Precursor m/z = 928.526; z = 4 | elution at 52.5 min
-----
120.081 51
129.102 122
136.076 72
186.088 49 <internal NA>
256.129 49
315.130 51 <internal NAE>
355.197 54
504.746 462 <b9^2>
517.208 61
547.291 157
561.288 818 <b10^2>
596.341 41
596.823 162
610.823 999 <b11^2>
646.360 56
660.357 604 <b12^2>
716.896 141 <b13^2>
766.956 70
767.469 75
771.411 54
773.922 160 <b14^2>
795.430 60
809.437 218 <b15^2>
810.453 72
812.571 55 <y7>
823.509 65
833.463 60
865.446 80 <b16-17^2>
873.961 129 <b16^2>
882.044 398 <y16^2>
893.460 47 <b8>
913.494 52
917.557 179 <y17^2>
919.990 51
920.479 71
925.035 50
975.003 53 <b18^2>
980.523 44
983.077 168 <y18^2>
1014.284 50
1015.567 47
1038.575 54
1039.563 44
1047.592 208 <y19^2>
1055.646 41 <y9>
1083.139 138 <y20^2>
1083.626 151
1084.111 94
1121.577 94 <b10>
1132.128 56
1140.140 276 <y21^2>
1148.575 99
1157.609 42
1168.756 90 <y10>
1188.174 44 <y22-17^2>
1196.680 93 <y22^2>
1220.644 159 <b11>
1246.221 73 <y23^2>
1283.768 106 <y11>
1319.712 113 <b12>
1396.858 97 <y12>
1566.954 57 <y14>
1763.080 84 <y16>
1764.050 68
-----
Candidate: AVSNRHIDDLVVLNAEMAPVGIIDLQDLARLKLV
Assignment confidence: 0.99
PTMs: none; Formula: C164H280N46O49S; Theoretical neutral mass: 3710.0553 Da; Share of listed intensity explained: 74%; Taxon: Akkermansia muciniphila; Stretches of unproven order: A1-D8, P19-V20, G21-I22, Q26-D27, L28-V34

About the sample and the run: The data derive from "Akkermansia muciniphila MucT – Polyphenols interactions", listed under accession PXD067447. The sample is from Akkermansia muciniphila ATCC BAA-835. The digestion used trypsin. Run on Orbitrap Exploris 480, fragmented with HCD.